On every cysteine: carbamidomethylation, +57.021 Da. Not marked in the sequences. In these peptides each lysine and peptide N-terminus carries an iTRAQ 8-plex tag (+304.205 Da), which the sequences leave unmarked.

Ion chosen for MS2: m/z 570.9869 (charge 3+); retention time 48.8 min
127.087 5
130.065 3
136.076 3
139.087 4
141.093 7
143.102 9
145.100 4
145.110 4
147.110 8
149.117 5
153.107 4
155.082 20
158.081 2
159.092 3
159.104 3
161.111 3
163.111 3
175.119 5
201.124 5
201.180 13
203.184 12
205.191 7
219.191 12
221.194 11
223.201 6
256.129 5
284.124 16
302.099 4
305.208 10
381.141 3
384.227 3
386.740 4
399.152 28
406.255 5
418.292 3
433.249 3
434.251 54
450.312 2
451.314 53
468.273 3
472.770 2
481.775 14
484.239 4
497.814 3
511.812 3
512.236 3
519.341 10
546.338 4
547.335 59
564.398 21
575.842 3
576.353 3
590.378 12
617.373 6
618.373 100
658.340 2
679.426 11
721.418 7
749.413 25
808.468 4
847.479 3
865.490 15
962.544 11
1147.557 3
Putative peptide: ELAMPGEDLK [0.99]
Monoisotopic mass: 1709.9483 Da | Precursor error: -5.5 ppm | Bond coverage: 9 of 9 | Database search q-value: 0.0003 | Order taken from the database: none
Fragment annotation:
127.087,internal PG-CO
155.082,internal PG
284.124,internal PGE
302.099,internal GED
399.152,internal PGED
406.255,a_1
433.249,y_5 2+
434.251,b_1
451.314,y_1
472.770,y_6-H2O 2+
481.775,y_6 2+
512.236,internal PGEDL
519.341,a_2
547.335,b_2
564.398,y_2
590.378,a_3
618.373,b_3
679.426,y_3
721.418,a_4
749.413,b_4
808.468,y_4
847.479,y_5-H2O
865.490,y_5
962.544,y_6
1147.557,b_8

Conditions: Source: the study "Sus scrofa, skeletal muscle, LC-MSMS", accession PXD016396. The biological material was derived from Sus scrofa domesticus. The sample: run type: fraction series; strain: Duroc x Landrace x Large White crossbred; material: longissimus dorsi skeletal muscle; multiplexed diets: control (1.31% lysine), lysine deficiency (0.83% lysine), lysine rescue, pooled reference; fraction: 8. Cleavage enzyme: trypsin. The instrument was Orbitrap Fusion, and the fragmentation method was HCD.